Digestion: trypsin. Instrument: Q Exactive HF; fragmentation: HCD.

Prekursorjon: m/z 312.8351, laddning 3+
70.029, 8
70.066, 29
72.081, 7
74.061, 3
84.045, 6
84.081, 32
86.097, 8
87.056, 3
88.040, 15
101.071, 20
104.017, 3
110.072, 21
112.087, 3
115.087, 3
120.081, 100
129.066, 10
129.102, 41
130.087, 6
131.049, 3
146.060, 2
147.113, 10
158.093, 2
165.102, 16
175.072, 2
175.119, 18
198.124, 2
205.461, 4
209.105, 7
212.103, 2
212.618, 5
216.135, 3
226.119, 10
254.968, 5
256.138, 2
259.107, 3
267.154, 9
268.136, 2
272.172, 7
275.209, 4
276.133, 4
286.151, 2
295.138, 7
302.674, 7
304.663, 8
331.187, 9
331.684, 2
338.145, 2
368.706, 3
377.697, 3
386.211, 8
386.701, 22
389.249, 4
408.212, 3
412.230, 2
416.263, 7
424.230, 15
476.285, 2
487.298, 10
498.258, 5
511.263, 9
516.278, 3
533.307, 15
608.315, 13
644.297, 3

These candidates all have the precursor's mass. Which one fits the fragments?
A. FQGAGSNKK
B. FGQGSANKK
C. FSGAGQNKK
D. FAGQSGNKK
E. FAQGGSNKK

A
A count of matched b and y ions gives 10 for A, 5 for B, 4 for C, 8 for D and 7 for E.

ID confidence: 99%
Peak annotations:
74.061  y1++
84.045  imm Q-NH3
84.081  imm K-NH3
87.056  imm N
101.071  imm Q
120.081  imm F
129.102  y1-H2O
130.087  y1-NH3
147.113  y1
259.107  b2-NH3
267.154  y5++
275.209  y2
276.133  b2
302.674  y6++
331.187  y7++
386.211  y8-H2O++
386.701  y8-NH3++
389.249  y3
476.285  y4
516.278  y5-NH3
533.307  y5